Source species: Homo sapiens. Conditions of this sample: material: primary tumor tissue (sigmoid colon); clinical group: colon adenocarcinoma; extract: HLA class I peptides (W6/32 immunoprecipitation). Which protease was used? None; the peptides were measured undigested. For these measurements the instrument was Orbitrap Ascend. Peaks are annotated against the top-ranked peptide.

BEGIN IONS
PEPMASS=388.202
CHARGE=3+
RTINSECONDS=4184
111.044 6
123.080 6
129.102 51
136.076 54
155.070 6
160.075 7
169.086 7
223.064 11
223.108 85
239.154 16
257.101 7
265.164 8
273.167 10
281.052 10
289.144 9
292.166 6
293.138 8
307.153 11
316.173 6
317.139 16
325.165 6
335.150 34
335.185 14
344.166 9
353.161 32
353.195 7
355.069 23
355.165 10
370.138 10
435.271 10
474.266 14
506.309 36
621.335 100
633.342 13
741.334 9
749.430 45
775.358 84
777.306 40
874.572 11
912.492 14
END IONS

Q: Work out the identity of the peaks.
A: {"435.27": "y3 +LRF", "506.31": "y4 +A", "621.34": "y5 +D", "749.43": "y6 +K", "912.49": "y7 +Y", "223.11": "a2", "136.08": "imm Y"}

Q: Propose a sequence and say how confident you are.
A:
#1 SYYKDALRF - 99%

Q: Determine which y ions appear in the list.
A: y3, y4, y5, y6 and y7.

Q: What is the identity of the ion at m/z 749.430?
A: The peak at m/z 749.430 comes from y6, that is, the last 6 residues (KDALRF), charge 1+.

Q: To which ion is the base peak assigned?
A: At m/z 621.335 the ion is y5, which denotes the last 5 residues (DALRF), charge 1+.